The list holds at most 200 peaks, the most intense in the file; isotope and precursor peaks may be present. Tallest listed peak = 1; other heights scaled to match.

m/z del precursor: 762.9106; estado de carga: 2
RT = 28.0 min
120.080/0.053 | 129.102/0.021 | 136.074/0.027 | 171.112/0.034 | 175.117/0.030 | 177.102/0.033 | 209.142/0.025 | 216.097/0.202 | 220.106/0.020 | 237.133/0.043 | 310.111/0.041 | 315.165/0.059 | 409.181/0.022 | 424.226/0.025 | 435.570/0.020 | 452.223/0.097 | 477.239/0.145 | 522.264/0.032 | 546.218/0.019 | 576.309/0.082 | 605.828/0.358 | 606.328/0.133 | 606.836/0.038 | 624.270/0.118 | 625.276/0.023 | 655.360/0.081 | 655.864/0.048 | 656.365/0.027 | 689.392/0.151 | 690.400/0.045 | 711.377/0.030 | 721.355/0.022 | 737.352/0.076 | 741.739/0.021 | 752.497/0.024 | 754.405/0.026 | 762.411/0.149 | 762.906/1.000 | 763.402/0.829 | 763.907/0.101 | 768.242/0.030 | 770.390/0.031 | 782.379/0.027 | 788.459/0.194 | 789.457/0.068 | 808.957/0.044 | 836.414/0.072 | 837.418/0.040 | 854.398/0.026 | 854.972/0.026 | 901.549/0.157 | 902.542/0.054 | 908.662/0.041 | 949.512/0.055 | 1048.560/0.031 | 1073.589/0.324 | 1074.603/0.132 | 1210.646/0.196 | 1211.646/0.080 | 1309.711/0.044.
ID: SQVHD[+57.0215]IVLVGGSTR
Confidence in the match: 0.90
Precursor mass error: +0.7 ppm | Backbone bonds with an ion: 9 of 13 | Taxon: Caenorhabditis elegans | Residues whose order the peaks leave open: S1-Q2, G10-T13
Peak identities:
175.117 y(1)
477.239 y(5)
576.309 y(6)
689.392 y(7)
788.459 y(8)
901.549 y(9)
1073.589 y(10)
1210.646 y(11)
605.828 y(11)^2
1309.711 y(12)
655.360 y(12)^2
216.097 b(2)
315.165 b(3)
452.223 b(4)
624.270 b(5)
737.352 b(6)
836.414 b(7)
949.512 b(8)
1048.560 b(9)
424.226 a(4)
762.906 parent^2
237.133 internal-VH
310.111 internal-HD[+57.0215]
409.181 internal-VHD[+57.0215]
522.264 internal-VHD[+57.0215]I
606.328 y(11)^2 13C
625.276 b(5) 13C
655.864 y(12)^2 13C
656.365 y(12)^2 13C2
690.400 y(7) 13C
763.402 parent^2 13C
763.907 parent^2 13C2
789.457 y(8) 13C
837.418 b(7) 13C
1211.646 y(11) 13C

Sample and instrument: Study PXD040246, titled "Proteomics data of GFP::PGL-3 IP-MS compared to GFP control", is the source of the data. The material is from Caenorhabditis elegans. Conditions of this sample: material: embryos; treatment: heat stress (26 °C); extract: GFP-Trap immunoprecipitation. Digestion of the proteins employed trypsin. These are HCD spectra acquired on Orbitrap Exploris 480.